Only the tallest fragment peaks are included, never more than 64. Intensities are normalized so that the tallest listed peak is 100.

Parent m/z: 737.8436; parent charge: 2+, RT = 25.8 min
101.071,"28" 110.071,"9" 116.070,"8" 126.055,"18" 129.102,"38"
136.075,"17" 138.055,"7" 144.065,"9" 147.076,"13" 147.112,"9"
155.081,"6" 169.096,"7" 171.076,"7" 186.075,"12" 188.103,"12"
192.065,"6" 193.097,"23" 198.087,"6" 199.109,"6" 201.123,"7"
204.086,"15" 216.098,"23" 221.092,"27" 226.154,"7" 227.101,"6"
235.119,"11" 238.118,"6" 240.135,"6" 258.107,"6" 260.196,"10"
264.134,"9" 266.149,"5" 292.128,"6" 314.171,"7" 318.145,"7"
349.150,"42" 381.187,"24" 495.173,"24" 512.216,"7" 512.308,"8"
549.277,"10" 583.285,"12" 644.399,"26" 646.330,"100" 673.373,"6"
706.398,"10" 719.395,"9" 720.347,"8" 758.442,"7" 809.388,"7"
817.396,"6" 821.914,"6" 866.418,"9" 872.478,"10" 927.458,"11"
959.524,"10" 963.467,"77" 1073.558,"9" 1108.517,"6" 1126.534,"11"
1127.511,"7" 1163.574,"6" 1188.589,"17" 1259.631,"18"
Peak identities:
101.07: imm. Q
110.07: imm. H
136.08: imm. Y
147.08: y1
155.08: PG internal
169.10: PA internal
193.10: a2
221.09: b2
235.12: PH internal
264.13: YQ-CO internal
266.15: PPA internal
292.13: YQ internal
318.15: YPG internal
349.15: b3
381.19: y3
512.22: b4
549.28: y5
583.29: PGYPPA internal
646.33: y6
809.39: y7
866.42: y8
963.47: y9
1126.53: y10
Candidate peptides:
- GYQYPGYPPAPHQ (99%)
Formula: C70H91N17O19; Mass error: +3.3 ppm; Matched intensity: 52%; Backbone bonds with an ion: 9 of 12; Observed mass: 1473.673 Da; Stretches of unproven order: G1-Y2, P9-A10, P11-H12

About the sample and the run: The sample was obtained from Diaphorina citri. There was no protease digestion in this experiment. The spectra were recorded on Orbitrap Fusion Lumos.